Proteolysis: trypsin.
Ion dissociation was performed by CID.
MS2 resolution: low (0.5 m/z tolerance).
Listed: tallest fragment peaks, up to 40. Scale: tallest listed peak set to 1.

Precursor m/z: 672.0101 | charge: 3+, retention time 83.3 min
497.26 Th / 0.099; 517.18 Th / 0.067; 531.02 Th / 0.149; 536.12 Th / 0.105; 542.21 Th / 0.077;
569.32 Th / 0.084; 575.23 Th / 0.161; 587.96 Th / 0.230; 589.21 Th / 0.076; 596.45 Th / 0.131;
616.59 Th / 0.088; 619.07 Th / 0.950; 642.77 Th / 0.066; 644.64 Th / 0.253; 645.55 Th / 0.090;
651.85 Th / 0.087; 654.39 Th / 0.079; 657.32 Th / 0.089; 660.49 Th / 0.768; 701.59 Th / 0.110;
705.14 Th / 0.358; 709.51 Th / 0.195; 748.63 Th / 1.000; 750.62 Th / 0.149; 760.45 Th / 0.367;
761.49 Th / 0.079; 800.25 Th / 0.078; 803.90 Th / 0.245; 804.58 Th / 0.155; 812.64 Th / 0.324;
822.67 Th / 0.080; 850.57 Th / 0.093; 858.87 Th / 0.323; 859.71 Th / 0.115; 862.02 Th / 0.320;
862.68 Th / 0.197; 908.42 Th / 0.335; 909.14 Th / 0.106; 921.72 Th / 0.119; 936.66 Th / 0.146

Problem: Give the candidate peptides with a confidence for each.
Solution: QYVQSGDYHNILVVGADK[Label:13C(6)15N(2)], almost certain

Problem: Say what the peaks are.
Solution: y5 497.26, y6 596.45, y7 709.51, y8 822.67, y9 936.66, y11^2+ 619.07, y13^2+ 705.14, y14^2+ 748.63, y15^2+ 812.64, y15^3+ 542.21, y16^2+ 862.02, y16^3+ 575.23, y8-H2O 804.58, b7-H2O 760.45, b9-H2O^2+ 531.02, b10-H2O^2+ 587.96, b17-H2O^2+ 921.72, b7-H2O 13C 761.49

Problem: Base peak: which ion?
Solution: The peak at m/z 748.63 belongs to y14^2+, i.e. the last 14 residues (SGDYHNILVVGADK), charge 2+.

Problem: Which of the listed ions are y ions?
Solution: y5, y6, y7, y8, y9, y11, y13, y14, y15 and y16.